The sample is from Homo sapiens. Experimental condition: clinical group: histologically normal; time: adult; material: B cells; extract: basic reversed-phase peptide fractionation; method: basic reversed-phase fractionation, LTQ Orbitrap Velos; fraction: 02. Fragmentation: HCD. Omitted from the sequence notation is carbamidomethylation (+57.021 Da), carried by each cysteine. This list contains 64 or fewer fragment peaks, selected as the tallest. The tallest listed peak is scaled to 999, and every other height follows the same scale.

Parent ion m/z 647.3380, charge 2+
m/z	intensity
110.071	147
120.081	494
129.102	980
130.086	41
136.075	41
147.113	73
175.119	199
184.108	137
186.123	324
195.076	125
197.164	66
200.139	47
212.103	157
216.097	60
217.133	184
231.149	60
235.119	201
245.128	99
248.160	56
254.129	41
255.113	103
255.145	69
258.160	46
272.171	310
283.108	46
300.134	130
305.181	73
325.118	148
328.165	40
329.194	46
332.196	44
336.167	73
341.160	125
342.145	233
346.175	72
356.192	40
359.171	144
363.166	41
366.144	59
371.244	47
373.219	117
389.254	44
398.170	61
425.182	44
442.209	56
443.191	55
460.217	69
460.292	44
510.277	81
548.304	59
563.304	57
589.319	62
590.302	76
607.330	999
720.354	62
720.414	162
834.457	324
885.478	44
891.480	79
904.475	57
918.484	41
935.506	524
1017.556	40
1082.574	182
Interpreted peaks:
y1 +R: 175.119
y2 +P: 272.171
y3 +T: 373.219
y4 +H: 510.277
y5 +P: 607.330
y6 +L: 720.414
y7 +N: 834.457
y8 +T: 935.506
y9 +F: 1082.574
b2 +NP: 212.103
b3 +F: 359.171
b4 +T: 460.217
y2-NH3: 255.145
y3-NH3: 356.192
y5-H2O: 589.319
y5-NH3: 590.302
y8-NH3: 918.484
b2-NH3: 195.076
b3-H2O: 341.160
b3-NH3: 342.145
b4-H2O: 442.209
b4-NH3: 443.191
a2: 184.108
int. TN: 216.097
int. PF-CO: 217.133
int. PH: 235.119
int. PF: 245.128
int. PFT-H2O: 328.165
int. PHT: 336.167
int. PFT: 346.175
int. FTN: 363.166
imm. H: 110.071
imm. F: 120.081
Sequences that fit:
  NPFTNLPHTPR (confidence 99%)
Molecular formula: C58H88N18O16
Calculated mass: 1292.6626 Da
Precursor error: -0.9 ppm
Share of listed intensity explained: 65%
Bonds covered: 9 of 10
From protein: ATP-dependent RNA helicase DHX15 (DHX15, O43143)
Precursor neutral mass: 1292.661 Da